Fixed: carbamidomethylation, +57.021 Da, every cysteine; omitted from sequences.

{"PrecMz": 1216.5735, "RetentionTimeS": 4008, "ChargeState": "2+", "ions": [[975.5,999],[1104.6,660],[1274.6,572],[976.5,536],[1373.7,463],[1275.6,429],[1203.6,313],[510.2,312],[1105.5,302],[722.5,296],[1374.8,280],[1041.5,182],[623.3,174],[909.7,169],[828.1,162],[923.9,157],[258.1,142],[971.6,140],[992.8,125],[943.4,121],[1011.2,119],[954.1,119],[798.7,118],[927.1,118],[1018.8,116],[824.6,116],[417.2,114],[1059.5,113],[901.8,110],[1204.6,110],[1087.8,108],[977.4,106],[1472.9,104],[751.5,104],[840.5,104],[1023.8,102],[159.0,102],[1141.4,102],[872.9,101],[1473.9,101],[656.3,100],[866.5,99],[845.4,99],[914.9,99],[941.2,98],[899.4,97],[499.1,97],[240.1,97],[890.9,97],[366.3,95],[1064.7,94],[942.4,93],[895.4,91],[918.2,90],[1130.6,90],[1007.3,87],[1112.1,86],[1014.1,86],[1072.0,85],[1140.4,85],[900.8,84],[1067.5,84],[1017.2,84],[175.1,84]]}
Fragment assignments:
y1 +R: 175.1
y4 +GYD: 510.2
y5 +I: 623.3
y6 +V: 722.5
y9 +PGV: 975.5
y10 +E: 1104.6
y11 +V: 1203.6
y12 +A: 1274.6
y13 +V: 1373.7
y14 +V: 1472.9
b2 +EQ: 258.1
b7: 845.4
b9 +N[+0.9840]V: 1059.5
b2-H2O: 240.1
b5-H2O: 656.3
b9-H2O: 1041.5
b10-H2O: 1140.4
b10-NH3: 1141.4
immonium W: 159.0
y9 isotope: 976.5
y10 isotope: 1105.5
y11 isotope: 1204.6
y12 isotope: 1275.6
y13 isotope: 1374.8
y14 isotope: 1473.9
Candidate peptides:
- EQWDDGNN[+0.9840]VVAVEPGVVIGYDR (70%)
- EQWDDGN[+0.9840]NVVAVEPGVVIGYDR (25%)
Neutral mass: 2431.132 Da

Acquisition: Cleaved with trypsin. The instrument in this experiment was Orbitrap Fusion; ions were fragmented by HCD. Fragment tolerance: 0.5 m/z.